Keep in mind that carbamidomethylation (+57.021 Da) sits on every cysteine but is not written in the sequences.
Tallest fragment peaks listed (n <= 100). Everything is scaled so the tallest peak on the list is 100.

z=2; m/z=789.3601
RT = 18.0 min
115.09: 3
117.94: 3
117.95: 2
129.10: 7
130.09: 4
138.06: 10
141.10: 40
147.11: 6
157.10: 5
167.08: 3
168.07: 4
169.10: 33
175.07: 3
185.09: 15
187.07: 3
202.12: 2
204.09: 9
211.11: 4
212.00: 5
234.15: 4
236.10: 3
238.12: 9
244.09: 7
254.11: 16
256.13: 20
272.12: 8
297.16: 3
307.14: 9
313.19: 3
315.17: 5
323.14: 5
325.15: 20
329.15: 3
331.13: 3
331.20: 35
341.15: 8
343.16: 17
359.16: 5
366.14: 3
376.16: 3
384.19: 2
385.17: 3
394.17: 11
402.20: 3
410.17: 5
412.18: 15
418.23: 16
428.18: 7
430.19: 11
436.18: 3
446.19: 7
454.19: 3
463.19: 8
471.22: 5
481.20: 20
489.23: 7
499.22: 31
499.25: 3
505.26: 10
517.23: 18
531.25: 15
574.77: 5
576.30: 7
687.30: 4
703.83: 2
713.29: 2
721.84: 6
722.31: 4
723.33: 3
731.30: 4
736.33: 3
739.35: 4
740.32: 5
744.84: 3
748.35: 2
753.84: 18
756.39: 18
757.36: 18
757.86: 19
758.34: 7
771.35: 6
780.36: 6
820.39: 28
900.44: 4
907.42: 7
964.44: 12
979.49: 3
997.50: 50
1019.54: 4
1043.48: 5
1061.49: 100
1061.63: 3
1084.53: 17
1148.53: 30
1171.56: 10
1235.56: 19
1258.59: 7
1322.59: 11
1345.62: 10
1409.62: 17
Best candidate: APSSSSPGSPM[Oxidation]ASSPSK (99%)
Error: +1.1 ppm
Backbone bonds with an ion: 15 of 16
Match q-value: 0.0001
Protein's organism: Mus musculus
Observed mass: 1576.706 Da
Explained peaks: 147.11 = y1 +K, 234.15 = y2 +S, 331.20 = y3 +P, 418.23 = y4 +S, 505.26 = y5 +S, 576.30 = y6 +A, 820.39 = y8 +PM[Oxidation], 907.42 = y9 +S, 964.44 = y10 +G, 1061.49 = y11 +P, 531.25 = y11^2, 1148.53 = y12 +S, 574.77 = y12^2, 1235.56 = y13 +S, 1322.59 = y14 +S, 1409.62 = y15 +S, 753.84 = y16^2 +P, 169.10 = b2 +AP, 256.13 = b3 +S, 343.16 = b4 +S, 430.19 = b5 +S, 517.23 = b6 +S, 758.34 = b9 +PGS, 129.10 = y1-H2O, 130.09 = y1-NH3, 313.19 = y3-H2O, 756.39 = y8-CH4SO, 900.44 = y10-CH4SO, 997.50 = y11-CH4SO, 1043.48 = y11-H2O, 499.25 = y11-CH4SO^2, 1084.53 = y12-CH4SO, 1171.56 = y13-CH4SO, 1258.59 = y14-CH4SO, 1345.62 = y15-CH4SO, 721.84 = y16-CH4SO^2, 744.84 = y16-H2O^2, 238.12 = b3-H2O, 325.15 = b4-H2O, 412.18 = b5-H2O, 499.22 = b6-H2O, 740.32 = b9-H2O, 141.10 = a2, 315.17 = a4, 402.20 = a5, 489.23 = a6, 757.36 = precursor-CH4SO^2, 780.36 = precursor-H2O^2, 157.10 = int(PS-CO), 167.08 = int(PS-H2O), 175.07 = int(SS), 185.09 = int(PS), 254.11 = int(PSS-H2O), 272.12 = int(PSS), 329.15 = int(SSPG), 359.16 = int(PSSS), 446.19 = int(PSSSS), 757.86 = precursor-CH4SO^2+i

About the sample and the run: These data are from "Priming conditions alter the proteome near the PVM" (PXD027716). Origin (species): Mus musculus. Experimental condition: strain: T. gondii ME49 expressing GFP and luciferase; material: bone marrow-derived dendritic cells; treatment: Toxoplasma gondii infection; time: 2 h post-infection. Proteins were digested with trypsin. Run on Q Exactive HF, fragmented with HCD.